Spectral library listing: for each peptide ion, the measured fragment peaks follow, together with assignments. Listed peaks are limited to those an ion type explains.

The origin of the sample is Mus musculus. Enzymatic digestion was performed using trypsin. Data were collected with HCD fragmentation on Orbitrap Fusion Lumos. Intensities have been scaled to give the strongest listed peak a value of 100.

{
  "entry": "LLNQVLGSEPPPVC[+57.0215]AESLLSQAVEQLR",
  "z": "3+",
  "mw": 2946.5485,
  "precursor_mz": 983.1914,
  "peak_list": [[175.119, 24, "y(1)"], [288.203, 12, "y(2)"], [416.261, 12, "y(3)"], [545.304, 48, "y(4)"], [551.317, 14, "b(5)-NH3"], [568.344, 24, "b(5)"], [644.372, 33, "y(5)"], [681.429, 23, "b(6)"], [715.409, 33, "y(6)"], [825.452, 33, "y(7)-H2O"], [843.466, 32, "y(7)"], [913.475, 12, "y(8)-NH3"], [930.500, 100, "y(8)"], [936.517, 20, "b(9)-H2O"], [948.996, 14, "y(17)++"], [954.524, 50, "b(9)"], [989.011, 14, "y(18)-NH3++"], [997.522, 48, "y(18)++"], [998.024, 65, "y(18)++ 13C"], [1043.582, 62, "y(9)"], [1125.564, 9, "y(21)-NH3++"], [1156.671, 19, "y(10)"], [1243.695, 23, "y(11)"], [1295.666, 11, "y(24)-NH3++"], [1344.754, 9, "b(13)"], [1372.745, 9, "y(12)"]]
}
Match probability: 0.99

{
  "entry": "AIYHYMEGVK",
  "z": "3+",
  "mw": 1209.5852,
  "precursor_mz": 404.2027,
  "peak_list": [[129.102, 20, "y(1)-H2O"], [130.086, 13, "y(1)-NH3"], [136.076, 16, "imm. Y"], [147.113, 20, "y(1)"], [157.133, 100, "a(2)"], [185.128, 43, "b(2)"], [303.203, 7, "y(3)"], [432.207, 17, "y(7)++"], [432.242, 4, "y(4)"], [464.193, 6, "int YHY"], [513.739, 4, "y(8)++"], [563.285, 7, "y(5)"], [726.347, 25, "y(6)"], [863.401, 6, "y(7)"]]
}
Match probability: 0.99

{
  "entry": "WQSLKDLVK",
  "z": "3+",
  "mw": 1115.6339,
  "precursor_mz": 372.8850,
  "peak_list": [[129.102, 100, "y(1)-H2O"], [130.086, 60, "y(1)-NH3"], [147.113, 67, "y(1)"], [159.092, 92, "imm. W"], [246.181, 24, "y(2)"], [298.118, 9, "b(2)-NH3"], [357.213, 10, "int LKD"], [359.265, 15, "y(3)"], [385.149, 4, "b(3)-NH3"], [401.755, 4, "y(7)++"], [444.245, 5, "int SLKD"], [456.281, 9, "y(4)-H2O"], [456.778, 16, "y(8)-H2O++"], [457.273, 23, "int QSLK"], [474.291, 31, "y(4)"], [602.386, 19, "y(5)"], [715.469, 7, "y(6)"], [741.353, 8, "b(6)-NH3"], [802.500, 6, "y(7)"]]
}
Match probability: 0.99

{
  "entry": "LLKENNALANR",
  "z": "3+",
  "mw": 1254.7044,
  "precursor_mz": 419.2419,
  "peak_list": [[158.092, 6, "y(1)-NH3"], [175.119, 28, "y(1)"], [186.087, 4, "int NA"], [199.180, 26, "a(2)"], [227.175, 10, "b(2)"], [272.135, 10, "y(2)-NH3"], [289.161, 6, "y(2)"], [343.173, 5, "y(3)-NH3"], [356.704, 5, "b(6)++"], [360.199, 99, "y(3)"], [372.186, 4, "int KEN"], [456.256, 7, "y(4)-NH3"], [473.282, 100, "y(4)"], [486.231, 6, "int KENN"], [506.763, 7, "y(9)-NH3++"], [515.275, 13, "y(9)++"], [544.320, 19, "y(5)"], [563.305, 6, "y(10)-NH3++"], [571.817, 5, "y(10)++"], [598.354, 6, "b(5)"], [712.399, 13, "b(6)"], [772.406, 10, "y(7)"], [884.423, 9, "y(8)-NH3"], [901.448, 22, "y(8)"]]
}
Match probability: 0.99